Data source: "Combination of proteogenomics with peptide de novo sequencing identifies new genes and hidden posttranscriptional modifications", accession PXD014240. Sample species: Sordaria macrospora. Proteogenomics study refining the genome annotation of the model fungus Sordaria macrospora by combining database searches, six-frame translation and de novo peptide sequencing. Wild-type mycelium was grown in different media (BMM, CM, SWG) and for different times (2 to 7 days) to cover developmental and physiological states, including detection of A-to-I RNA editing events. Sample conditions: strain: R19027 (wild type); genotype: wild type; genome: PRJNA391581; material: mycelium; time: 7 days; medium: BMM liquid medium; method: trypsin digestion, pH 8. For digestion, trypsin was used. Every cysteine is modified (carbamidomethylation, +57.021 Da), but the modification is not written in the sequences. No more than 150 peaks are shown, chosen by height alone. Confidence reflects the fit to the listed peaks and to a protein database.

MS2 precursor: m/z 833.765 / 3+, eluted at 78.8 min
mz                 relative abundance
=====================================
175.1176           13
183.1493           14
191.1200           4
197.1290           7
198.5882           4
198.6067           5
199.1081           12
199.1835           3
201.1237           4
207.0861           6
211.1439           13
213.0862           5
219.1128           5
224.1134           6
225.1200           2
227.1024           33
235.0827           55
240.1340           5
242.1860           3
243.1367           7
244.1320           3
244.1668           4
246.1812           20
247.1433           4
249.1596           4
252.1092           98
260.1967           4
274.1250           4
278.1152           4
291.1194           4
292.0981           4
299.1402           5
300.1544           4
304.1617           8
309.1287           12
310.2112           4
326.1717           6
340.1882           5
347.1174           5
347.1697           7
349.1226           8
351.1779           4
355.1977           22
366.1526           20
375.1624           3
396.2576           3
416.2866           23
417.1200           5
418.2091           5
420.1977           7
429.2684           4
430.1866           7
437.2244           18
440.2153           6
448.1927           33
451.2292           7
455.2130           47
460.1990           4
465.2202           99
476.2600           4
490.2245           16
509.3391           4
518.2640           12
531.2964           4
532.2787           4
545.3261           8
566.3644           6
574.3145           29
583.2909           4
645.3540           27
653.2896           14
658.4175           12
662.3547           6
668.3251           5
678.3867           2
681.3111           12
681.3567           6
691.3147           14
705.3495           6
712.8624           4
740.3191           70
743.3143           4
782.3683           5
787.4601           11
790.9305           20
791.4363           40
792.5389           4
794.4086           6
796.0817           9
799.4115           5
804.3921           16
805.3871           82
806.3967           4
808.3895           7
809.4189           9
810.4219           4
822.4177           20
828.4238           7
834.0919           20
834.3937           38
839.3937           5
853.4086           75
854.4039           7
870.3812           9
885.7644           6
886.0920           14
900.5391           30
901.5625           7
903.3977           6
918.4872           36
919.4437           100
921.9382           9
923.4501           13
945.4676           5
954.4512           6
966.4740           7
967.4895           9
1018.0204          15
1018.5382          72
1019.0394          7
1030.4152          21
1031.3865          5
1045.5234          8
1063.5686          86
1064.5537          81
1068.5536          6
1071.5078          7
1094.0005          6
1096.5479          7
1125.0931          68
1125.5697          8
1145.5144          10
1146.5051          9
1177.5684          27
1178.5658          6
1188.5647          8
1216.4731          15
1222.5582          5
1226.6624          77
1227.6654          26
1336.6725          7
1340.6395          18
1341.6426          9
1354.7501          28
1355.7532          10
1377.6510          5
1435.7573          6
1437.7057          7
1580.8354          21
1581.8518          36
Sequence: NHGGVPEIDPEKYYLEIEGLVK [99%]
PTMs: none | Explained intensity: 40% | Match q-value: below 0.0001 | Protein: Sulfite oxidase (SMACR_01132, A0A8S8ZS52) | Position in protein: 135-156 | Species: Sordaria macrospora | Precursor neutral mass: 2498.273 Da | Residues whose order the peaks leave open: N1-H2, P6-E7, P10-E11, G19-L20, V21-K22
Matched peaks: 246.1812 [y2], 416.2866 [y4], 545.3261 [y5], 658.4175 [y6], 787.4601 [y7], 900.5391 [y8], 1226.6624 [y10], 1354.7501 [y11], 1580.8354 [y13], 790.9305 [y13^2], 1018.0204 [y17^2], 252.1092 [b2], 309.1287 [b3], 366.1526 [b4], 465.2202 [b5], 691.3147 [b7], 804.3921 [b8], 919.4437 [b9], 1145.5144 [b11], 235.0827 [b2-NH3], 291.1194 [b3-H2O], 292.0981 [b3-NH3], 349.1226 [b4-NH3], 448.1927 [b5-NH3], 224.1134 [a2], 437.2244 [a5], 300.1544 [internal IEG], 326.1717 [internal VPE], 340.1882 [internal PEI], 351.1779 [internal HGGV], 355.1977 [internal PEK], 440.2153 [internal YYL], 455.2130 [internal PEID], 518.2640 [internal PEKY], 681.3111 [internal PEIDPE], 794.4086 [internal PEKYYL], 1227.6654 [y10 M+1], 1355.7532 [y11 M+1], 1581.8518 [y13 M+1]
Likely co-fragmented peptide: GLKAPVLLM(ox)GYYNPLLSYGEER [z=3] - 175.1176 [y1], 304.1617 [y2], 490.2245 [y4], 566.3644 [b6], 653.2896 [y5], 740.3191 [y6], 853.4086 [y7], 1340.6395 [y11]